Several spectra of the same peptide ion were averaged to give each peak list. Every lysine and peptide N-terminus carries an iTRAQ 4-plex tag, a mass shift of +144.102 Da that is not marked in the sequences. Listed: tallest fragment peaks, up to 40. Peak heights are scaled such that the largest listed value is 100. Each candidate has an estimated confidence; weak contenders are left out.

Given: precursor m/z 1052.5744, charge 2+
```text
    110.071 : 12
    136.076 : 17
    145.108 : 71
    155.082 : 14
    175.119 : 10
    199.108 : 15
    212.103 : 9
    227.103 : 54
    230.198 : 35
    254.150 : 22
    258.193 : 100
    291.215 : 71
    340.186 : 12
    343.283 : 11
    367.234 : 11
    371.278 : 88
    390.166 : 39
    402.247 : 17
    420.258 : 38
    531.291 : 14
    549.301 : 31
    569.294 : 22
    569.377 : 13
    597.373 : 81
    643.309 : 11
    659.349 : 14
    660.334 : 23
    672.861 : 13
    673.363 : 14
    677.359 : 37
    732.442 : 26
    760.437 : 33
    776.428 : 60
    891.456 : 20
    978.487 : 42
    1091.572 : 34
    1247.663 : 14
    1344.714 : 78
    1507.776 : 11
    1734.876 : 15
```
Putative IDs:
1. LLPEYPGVLSDVQEEK, 99%
Mods: only the fixed ones
Elemental formula: C90[13C]6H154N20[15N]2O30
Explained intensity: 96%
Backbone bonds with an ion: 13 of 15
Residues the ladder does not order: P3-E4, G7-V8
Peaks accounted for: imm Y 136.076 | whole tag 145.108 | int(PG) 155.082 | int(PE-CO) 199.108 | int(PE) 227.103 | a1 230.198 | int(PGV) 254.150 | b1 258.193 | y1 291.215 | int(LPE) 340.186 | a2 343.283 | int(PGVL) 367.234 | b2 371.278 | int(PEY) 390.166 | y2-H2O 402.247 | y2 420.258 | y3-H2O 531.291 | y3 549.301 | int(PGVLSD) 569.294 | a4 569.377 | b4 597.373 | int(PEYPGV) 643.309 | y4-H2O 659.349 | y4-NH3 660.334 | y11²⁺ 672.861 | y11²⁺+i 673.363 | y4 677.359 | a5 732.442 | b5 760.437 | y5 776.428 | y6 891.456 | y7 978.487 | y8 1091.572 | y10 1247.663 | y11 1344.714 | y12 1507.776

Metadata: Sample origin: Plasmodium falciparum. Fragmentation: HCD.